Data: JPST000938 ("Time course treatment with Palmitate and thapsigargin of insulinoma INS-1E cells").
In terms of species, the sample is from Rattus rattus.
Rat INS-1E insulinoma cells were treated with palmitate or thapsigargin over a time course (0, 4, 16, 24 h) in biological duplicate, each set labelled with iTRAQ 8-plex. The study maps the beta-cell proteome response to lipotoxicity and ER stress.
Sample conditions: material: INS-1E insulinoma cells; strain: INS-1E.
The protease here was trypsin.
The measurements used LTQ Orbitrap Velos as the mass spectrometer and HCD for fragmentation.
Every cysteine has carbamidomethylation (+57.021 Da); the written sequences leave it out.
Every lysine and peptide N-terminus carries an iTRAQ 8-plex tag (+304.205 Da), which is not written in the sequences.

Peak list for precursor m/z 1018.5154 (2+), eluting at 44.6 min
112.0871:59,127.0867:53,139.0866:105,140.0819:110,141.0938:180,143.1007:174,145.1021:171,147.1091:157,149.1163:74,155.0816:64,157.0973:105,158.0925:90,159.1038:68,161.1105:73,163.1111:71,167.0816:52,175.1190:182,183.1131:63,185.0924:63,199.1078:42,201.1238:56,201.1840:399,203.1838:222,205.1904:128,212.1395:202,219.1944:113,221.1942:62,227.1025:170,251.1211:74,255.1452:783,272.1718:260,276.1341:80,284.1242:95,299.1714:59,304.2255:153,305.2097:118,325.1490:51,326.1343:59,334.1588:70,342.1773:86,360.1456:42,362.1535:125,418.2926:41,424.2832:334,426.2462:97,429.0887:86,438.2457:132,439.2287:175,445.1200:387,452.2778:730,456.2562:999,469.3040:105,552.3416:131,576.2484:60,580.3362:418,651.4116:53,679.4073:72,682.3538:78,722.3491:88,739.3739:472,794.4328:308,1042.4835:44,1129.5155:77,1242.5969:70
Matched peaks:
175.1190 y1
272.1718 y2
456.2562 y4
682.3538 y6
739.3739 y7
1042.4835 y10
1129.5155 y11
1242.5969 y12
452.2778 b1
580.3362 b2
679.4073 b3
794.4328 b4
158.0925 y1-NH3
255.1452 y2-NH3
342.1773 y3-NH3
438.2457 y4-H2O
439.2287 y4-NH3
722.3491 y7-NH3
424.2832 a1
552.3416 a2
651.4116 a3
127.0867 int(GP-CO)
155.0816 int(GP)
157.0973 int(PS-CO)
167.0816 int(PS-H2O)
183.1131 int(IS-H2O)
185.0924 int(PS)
199.1078 int(PE-CO)
201.1238 int(IS)
227.1025 int(PE)
284.1242 int(EGP)
112.0871 R-NH3 immonium
305.2097 whole tag
Possible identities:
#1 FQVDISSSEGPEPSPR (confidence 0.99)
Molecular formula: C81[13C]7H138N23[15N]O31; Calculated mass: 2035.0165 Da; Mass error: -0.1 ppm; Share of listed intensity explained: 63%; From protein: Serine/threonine-protein kinase BRSK1 (Brsk1, B2DD29)